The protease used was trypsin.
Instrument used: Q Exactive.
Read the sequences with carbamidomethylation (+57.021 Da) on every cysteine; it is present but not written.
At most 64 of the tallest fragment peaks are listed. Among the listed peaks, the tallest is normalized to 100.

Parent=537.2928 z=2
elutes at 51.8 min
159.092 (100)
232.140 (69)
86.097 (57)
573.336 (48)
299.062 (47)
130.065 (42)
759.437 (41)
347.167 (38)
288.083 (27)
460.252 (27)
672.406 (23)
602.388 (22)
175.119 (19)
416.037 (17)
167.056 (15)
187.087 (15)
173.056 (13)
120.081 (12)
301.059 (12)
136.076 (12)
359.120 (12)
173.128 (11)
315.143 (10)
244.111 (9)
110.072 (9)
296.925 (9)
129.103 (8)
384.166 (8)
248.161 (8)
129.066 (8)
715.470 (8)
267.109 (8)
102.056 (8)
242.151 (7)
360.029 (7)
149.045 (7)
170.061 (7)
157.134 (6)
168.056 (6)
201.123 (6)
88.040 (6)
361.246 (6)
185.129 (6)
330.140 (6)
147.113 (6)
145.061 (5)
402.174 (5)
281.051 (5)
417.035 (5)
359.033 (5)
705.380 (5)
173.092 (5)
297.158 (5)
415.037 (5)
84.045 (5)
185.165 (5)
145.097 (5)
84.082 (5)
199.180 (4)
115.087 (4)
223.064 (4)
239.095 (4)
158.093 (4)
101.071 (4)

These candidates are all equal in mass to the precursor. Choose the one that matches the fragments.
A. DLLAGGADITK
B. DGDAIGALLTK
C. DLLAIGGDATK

Answer: B
b and y ions matched to peaks: 3 for A, 8 for B and 2 for C.

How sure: high, 90%
Matched peaks:
84.08 imm K-NH3
86.10 imm L/I
88.04 a1
129.10 y1-H2O
145.06 a2
147.11 y1
173.06 b2
248.16 y2
288.08 b3
359.12 b4
361.25 y3
602.39 y6
715.47 y7